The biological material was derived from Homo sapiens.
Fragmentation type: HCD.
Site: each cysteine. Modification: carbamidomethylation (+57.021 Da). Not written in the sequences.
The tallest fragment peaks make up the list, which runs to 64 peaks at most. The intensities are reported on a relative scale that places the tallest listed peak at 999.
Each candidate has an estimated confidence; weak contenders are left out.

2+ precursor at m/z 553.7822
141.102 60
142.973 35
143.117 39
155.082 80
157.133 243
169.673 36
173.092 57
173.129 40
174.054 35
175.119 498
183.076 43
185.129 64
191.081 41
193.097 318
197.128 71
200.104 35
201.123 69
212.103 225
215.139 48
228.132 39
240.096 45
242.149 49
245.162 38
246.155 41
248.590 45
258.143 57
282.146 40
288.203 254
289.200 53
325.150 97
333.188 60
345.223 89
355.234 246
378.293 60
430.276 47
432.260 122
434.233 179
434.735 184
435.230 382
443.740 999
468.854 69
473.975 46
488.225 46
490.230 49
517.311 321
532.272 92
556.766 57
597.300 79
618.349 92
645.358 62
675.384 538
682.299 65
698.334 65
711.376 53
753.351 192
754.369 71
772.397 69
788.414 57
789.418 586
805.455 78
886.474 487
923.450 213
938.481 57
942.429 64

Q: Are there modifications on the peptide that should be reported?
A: No modification to report.

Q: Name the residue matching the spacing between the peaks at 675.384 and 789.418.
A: Subtraction gives 114.034, which matches the residue mass of asparagine (N) (114.043).

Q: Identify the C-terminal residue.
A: R = arginine.

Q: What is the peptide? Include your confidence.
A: GYPNGTSAALR
Posterior probability: 99%

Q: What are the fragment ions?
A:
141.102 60 ?
142.973 35 ?
143.117 39 ?
155.082 80 ?
157.133 243 int(AL-CO)
169.673 36 ?
173.092 57 ?
173.129 40 ?
174.054 35 ?
175.119 498 y1
183.076 43 ?
185.129 64 int(AL)
191.081 41 ?
193.097 318 a2
197.128 71 ?
200.104 35 ?
201.123 69 ?
212.103 225 int(PN)
215.139 48 ?
228.132 39 ?
240.096 45 ?
242.149 49 ?
245.162 38 ?
246.155 41 ?
248.590 45 ?
258.143 57 ?
282.146 40 ?
288.203 254 y2
289.200 53 ?
325.150 97 ?
333.188 60 ?
345.223 89 ?
355.234 246 ?
378.293 60 ?
430.276 47 y4
432.260 122 ?
434.233 179 ?
434.735 184 y9-H2O++
435.230 382 y9-NH3++
443.740 999 y9++
468.854 69 ?
473.975 46 ?
488.225 46 ?
490.230 49 ?
517.311 321 y5
532.272 92 ?
556.766 57 ?
597.300 79 ?
618.349 92 ?
645.358 62 ?
675.384 538 y7
682.299 65 ?
698.334 65 ?
711.376 53 ?
753.351 192 ?
754.369 71 ?
772.397 69 y8-NH3
788.414 57 ?
789.418 586 y8
805.455 78 ?
886.474 487 y9
923.450 213 ?
938.481 57 ?
942.429 64 ?